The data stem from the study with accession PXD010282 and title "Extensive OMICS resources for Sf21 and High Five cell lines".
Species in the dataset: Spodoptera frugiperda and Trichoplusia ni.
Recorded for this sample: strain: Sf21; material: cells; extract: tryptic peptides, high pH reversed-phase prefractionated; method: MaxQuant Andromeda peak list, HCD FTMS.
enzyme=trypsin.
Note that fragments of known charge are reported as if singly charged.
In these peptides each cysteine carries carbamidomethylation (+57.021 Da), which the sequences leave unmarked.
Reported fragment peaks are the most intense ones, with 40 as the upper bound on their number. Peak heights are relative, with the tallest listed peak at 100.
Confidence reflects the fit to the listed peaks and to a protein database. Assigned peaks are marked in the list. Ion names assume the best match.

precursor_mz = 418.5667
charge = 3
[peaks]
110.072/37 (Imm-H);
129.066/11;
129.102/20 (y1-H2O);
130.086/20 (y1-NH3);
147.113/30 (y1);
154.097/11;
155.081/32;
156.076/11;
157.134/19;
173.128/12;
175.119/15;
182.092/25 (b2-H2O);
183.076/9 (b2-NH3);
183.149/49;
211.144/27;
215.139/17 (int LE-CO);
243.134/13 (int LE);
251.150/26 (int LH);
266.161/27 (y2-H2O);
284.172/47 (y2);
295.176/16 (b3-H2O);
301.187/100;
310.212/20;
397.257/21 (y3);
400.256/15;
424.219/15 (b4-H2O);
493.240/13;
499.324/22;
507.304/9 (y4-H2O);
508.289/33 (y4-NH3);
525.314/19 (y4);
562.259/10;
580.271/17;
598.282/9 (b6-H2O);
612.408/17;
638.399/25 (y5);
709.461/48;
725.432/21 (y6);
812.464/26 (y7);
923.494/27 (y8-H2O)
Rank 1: QALESSLQLHK
How sure: 0.99
Modifications: none
Formula: C54H92N16O18
Backbone bonds with an ion: 7 of 10
Source protein: Spectrin beta chain, non-erythrocytic 1 (LOC118278469, A0A9R0E5Y1)
Residues: 1637-1647
Protein's organism: Spodoptera frugiperda
Precursor neutral mass: 1252.678 Da
Order not fixed by the main ion series: Q1-E4